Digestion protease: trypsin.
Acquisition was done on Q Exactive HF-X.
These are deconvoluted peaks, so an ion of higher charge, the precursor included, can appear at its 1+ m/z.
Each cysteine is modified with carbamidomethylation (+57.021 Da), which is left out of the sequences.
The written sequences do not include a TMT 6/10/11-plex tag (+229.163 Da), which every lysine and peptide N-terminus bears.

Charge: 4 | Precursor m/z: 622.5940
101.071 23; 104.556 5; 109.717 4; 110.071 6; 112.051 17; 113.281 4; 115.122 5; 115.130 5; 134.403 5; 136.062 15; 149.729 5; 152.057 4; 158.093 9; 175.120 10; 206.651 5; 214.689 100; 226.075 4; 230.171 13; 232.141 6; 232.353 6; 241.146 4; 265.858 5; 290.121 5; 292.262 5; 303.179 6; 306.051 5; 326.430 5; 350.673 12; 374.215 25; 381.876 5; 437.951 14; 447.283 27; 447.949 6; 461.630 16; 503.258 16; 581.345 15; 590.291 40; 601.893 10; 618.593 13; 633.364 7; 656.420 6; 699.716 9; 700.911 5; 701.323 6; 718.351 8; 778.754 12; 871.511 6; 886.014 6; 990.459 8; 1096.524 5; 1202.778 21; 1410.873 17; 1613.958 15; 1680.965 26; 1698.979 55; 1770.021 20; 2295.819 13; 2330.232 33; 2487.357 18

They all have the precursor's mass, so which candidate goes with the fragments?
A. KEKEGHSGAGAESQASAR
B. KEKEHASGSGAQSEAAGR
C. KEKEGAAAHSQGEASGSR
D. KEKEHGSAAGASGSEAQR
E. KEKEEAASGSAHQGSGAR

Candidate B.

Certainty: 0.99
Fragment annotation: 101.071 (immonium Q); 110.071 (immonium H); 158.093 (y1-NH3); 175.120 (y1); 230.171 (tag ion); 232.141 (y2); 303.179 (y3); 350.673 (y7-H2O²⁺); 374.215 (y4); 447.283 (b5³⁺); 503.258 (y5); 590.291 (y6); 601.893 (b4²⁺); 633.364 (b12³⁺); 701.323 (y7-NH3); 718.351 (y7); 990.459 (y11); 1202.778 (b4); 1410.873 (b6); 1680.965 (b10-H2O); 1698.979 (b10); 1770.021 (b11); 2487.357 (precursor)